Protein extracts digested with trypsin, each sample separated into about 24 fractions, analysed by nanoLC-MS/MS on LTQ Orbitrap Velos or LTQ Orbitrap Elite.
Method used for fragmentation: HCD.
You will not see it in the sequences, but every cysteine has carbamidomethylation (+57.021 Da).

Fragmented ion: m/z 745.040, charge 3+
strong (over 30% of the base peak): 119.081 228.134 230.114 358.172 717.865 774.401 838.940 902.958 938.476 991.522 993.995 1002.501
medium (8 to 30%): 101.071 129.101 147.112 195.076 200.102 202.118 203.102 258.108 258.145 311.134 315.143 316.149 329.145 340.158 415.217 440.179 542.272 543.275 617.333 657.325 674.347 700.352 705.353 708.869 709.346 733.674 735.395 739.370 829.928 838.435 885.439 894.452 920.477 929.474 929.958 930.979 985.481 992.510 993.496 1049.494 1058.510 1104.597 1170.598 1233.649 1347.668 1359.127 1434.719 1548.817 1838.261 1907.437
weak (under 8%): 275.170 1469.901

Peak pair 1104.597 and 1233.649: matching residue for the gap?
The difference is 129.052, which corresponds to glutamate (E), residue mass 129.043.

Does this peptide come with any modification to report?
No, none.

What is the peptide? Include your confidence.
TQQAEQLSNELATERSTAQK
ID confidence: high

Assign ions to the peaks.
230.114: b2
1002.501: y18²⁺
938.476: y17²⁺
902.958: y16²⁺
993.995: y18-NH3²⁺
717.865: y13²⁺
991.522: y9
838.940: y15²⁺ M+1
774.401: y14²⁺
358.172: b3
101.071: immonium Q
838.435: y15²⁺
920.477: y8
329.145: int QAE
1434.719: y13
202.118: a2
147.112: y1
1104.597: y10
415.217: int ELAT
993.496: y18-H2O²⁺
929.958: y17-NH3²⁺
829.928: y15-NH3²⁺
1233.649: y11
674.347: y12²⁺
708.869: y13-H2O²⁺
739.370: parent-NH3³⁺
1347.668: y12
200.102: int QA
129.101: y1-H2O
617.333: y11²⁺
709.346: y13-NH3²⁺
258.145: y2-NH3
894.452: y16-NH3²⁺
311.134: int QAE-H2O
340.158: b3-H2O
258.108: int EQ
929.474: y17-H2O²⁺
275.170: y2

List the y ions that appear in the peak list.
y1, y2, y8, y9, y10, y11, y12, y13, y14, y15, y16, y17 and y18.

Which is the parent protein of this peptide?
Myosin-11 (MYH11, P35749), residues 1763 to 1782.

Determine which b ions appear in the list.
b2 and b3.

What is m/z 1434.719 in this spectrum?
It is y13 at m/z 1434.719: the last 13 residues (SNELATERSTAQK), charge 1+.